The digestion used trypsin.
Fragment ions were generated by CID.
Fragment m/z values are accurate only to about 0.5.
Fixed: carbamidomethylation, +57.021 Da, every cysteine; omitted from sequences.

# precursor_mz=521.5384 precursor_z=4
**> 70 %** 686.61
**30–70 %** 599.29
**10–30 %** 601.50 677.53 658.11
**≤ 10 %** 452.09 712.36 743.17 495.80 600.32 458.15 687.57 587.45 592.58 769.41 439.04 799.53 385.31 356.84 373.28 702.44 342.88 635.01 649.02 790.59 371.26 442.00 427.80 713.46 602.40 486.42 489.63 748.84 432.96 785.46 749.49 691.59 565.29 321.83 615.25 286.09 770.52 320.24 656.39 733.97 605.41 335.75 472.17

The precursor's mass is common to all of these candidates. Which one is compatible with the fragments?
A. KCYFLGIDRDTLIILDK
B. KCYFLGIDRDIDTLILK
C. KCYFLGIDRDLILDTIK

B, sequence KCYFLGIDRDIDTLILK. Totals of matched b and y ions: 15 for A, 22 for B and 17 for C.

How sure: 99%
Identified fragments:
y12(2+): 686.61
b4: 599.29
y10(2+): 601.50
y12-H2O(2+): 677.53
y11(2+): 658.11
b5: 712.36
b4 13C: 600.32
y5: 587.45
b6: 769.41
b13(2+): 799.53
y3: 373.28
y6: 702.44
b10(2+): 635.01
b5 13C: 713.46
y4: 486.42
b12(2+): 748.84
b6 13C: 770.52